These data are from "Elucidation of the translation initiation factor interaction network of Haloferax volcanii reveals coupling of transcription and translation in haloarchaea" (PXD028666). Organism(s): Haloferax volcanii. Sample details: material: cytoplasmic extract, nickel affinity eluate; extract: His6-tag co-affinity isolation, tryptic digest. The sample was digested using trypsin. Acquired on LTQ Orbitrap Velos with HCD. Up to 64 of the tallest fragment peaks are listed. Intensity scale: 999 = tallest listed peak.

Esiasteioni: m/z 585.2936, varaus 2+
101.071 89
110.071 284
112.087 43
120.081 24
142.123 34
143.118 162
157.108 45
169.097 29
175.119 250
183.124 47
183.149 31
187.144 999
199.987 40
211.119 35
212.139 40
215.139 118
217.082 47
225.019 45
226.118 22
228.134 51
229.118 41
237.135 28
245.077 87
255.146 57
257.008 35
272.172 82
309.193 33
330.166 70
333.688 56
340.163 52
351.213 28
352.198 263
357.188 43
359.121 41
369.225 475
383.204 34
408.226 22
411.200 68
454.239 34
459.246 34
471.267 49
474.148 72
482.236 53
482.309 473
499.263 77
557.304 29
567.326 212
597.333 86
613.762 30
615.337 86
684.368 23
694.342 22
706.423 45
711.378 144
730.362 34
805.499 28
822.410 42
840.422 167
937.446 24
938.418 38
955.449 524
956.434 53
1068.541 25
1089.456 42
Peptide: TLDENDLPPR (0.99)
Elemental formula: C49H80N14O19; Calculated monoisotopic mass: 1168.5724 Da; Share of listed intensity explained: 66%; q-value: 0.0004; Observed mass: 1168.573 Da; Residues the ladder does not order: none
Peak labels:
- 112.087: immonium R-17
- 157.108: y1-18
- 175.119: y1
- 187.144: a2
- 215.139: b2
- 217.082: int DE-28
- 229.118: int LD
- 245.077: int DE
- 255.146: y2-17
- 272.172: y2
- 330.166: b3
- 351.213: y3-18
- 352.198: y3-17
- 359.121: int DEN
- 369.225: y3
- 474.148: int DEND
- 482.309: y4
- 597.333: y5
- 711.378: y6
- 822.410: y7-18
- 840.422: y7
- 937.446: y8-18
- 938.418: y8-17
- 955.449: y8
- 1068.541: y9